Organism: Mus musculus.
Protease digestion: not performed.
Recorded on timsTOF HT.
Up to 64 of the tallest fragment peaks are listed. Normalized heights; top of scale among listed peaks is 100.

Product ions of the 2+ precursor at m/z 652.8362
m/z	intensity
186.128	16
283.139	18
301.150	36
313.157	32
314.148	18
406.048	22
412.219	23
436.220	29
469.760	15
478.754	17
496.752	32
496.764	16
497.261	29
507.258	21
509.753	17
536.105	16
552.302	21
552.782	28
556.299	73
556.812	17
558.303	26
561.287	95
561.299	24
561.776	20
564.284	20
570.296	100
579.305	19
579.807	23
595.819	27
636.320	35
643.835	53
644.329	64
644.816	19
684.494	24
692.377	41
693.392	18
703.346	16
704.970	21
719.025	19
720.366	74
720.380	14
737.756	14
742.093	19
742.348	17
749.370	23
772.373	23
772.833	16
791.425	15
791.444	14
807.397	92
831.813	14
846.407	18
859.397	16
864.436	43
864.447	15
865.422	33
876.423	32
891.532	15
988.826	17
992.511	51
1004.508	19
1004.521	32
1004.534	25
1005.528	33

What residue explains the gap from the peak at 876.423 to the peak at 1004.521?
The gap equals 128.098 and corresponds to lysine (K), which has a residue mass of 128.095.

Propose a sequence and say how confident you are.
NSVKQYSGKFF
Conf.: high, 99%
Other candidates: none in contention

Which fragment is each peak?
283.14 b3-H2O, 301.15 b3, 313.16 y2, 412.22 b4-NH3, 436.22 internal YSGK, 496.76 b9^2+, 507.26 internal KQYS, 552.30 y9^2+, 561.29 b10-H2O^2+, 561.78 b10-NH3^2+, 570.30 b10^2+, 595.82 y10^2+, 643.84 parent-H2O^2+, 644.33 parent-NH3^2+, 692.38 a6, 703.35 b6-NH3, 720.37 b6, 807.40 b7, 846.41 b8-H2O, 859.40 y7-NH3, 864.44 b8, 876.42 y7, 992.51 b9, 1004.52 y8, 1005.53 y8 13C

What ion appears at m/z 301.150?
m/z: 301.150 | Ion: b3 | Description: the first 3 residues (NSV), charge 1+